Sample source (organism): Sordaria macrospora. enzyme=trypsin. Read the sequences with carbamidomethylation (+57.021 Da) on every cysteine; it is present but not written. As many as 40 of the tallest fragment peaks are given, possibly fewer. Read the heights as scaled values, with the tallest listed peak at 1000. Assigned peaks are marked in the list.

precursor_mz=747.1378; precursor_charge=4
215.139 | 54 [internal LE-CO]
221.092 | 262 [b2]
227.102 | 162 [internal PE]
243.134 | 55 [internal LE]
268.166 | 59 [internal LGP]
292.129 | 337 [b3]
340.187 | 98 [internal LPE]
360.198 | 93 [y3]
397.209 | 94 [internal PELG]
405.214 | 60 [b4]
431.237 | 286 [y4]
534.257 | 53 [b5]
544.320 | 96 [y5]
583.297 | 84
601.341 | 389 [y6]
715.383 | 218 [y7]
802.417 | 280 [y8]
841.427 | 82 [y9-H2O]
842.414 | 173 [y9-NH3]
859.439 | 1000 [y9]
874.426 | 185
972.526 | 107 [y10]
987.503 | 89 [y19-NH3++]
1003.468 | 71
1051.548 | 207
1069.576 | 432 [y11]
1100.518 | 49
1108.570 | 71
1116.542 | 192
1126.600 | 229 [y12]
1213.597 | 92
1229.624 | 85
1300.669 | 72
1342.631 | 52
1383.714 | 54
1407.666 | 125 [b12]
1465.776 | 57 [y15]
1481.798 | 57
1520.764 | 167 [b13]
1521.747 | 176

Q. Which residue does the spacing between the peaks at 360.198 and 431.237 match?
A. It works out to 71.039, which fits alanine (A) (residue mass 71.037).

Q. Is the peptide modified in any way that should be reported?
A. No modification to report.

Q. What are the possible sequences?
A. GYALELYQGHFQLPELGPIGSNGLANAR (0.99)

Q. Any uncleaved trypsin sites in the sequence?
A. No missed cleavages.

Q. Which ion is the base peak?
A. The m/z 859.439 peak is y9, meaning the last 9 residues (GSNGLANAR), charge 1+.